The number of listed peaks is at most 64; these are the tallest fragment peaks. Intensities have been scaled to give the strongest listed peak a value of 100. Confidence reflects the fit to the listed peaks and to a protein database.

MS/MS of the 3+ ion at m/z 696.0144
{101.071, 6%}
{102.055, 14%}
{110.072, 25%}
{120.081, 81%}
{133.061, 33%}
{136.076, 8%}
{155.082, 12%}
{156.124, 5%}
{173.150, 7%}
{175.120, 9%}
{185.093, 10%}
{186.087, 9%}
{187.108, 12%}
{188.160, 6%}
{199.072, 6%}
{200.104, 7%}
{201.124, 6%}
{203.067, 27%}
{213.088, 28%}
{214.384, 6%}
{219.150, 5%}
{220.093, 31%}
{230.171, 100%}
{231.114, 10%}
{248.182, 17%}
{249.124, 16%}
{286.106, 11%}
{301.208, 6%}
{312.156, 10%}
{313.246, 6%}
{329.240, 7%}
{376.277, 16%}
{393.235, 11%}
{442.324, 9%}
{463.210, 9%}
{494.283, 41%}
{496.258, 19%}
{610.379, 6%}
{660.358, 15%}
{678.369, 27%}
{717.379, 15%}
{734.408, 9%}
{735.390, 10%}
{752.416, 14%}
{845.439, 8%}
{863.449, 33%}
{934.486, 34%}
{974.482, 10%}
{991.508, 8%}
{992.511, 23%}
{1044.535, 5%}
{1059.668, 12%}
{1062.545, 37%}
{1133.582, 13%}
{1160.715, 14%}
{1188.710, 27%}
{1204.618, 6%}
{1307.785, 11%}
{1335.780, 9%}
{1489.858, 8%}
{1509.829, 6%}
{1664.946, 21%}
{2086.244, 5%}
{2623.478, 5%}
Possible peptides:
- [TMT6plex]-YTPSGQAGAAASESLFVSN (prob. 99%)
Share of listed intensity explained: 60%
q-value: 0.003
Protein match: Fructose-bisphosphate aldolase A (ALDOA, P04075)
Termini: one end was not made by the enzyme
Order taken from the database: P3-S4, S12-V17
Peak identities: 133.06 y1 +N; 220.09 y2 +S; 393.24 b1 +[TMT6plex]-Y; 494.28 b2 +T; 678.37 b4 +PS; 735.39 b5 +G; 863.45 b6 +Q; 934.49 b7 +A; 991.51 b8 +G; 1062.55 b9 +A; 1133.58 b10 +A; 1204.62 b11 +A; 203.07 y2-NH3; 660.36 b4-H2O; 717.38 b5-H2O; 845.44 b6-H2O; 974.48 b8-NH3; 1044.54 b9-H2O; 185.09 PS internal; 186.09 GQ internal; 187.11 VS internal; 200.10 QA internal; 201.12 SL internal; 101.07 Q immonium; 102.06 E immonium; 120.08 F immonium; 136.08 Y immonium; 230.17 whole tag

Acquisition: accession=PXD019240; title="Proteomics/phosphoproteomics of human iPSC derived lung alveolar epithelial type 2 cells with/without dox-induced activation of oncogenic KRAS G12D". Species sampled: Homo sapiens. Conditions of this sample: strain: iPSC line with NKX2-1 GFP and SFTPC tdTomato reporters; material: iPSC-derived alveolar epithelial type 2 cells; genotype: doxycycline-inducible KRAS G12D in AAVS1; extract: whole proteome; tmt mix: doxycycline vs vehicle. The peptides result from digestion with trypsin. The mass spectrometer used for acquisition was Q Exactive HF-X. The software merged each recognised isotope cluster into one peak at charge 1.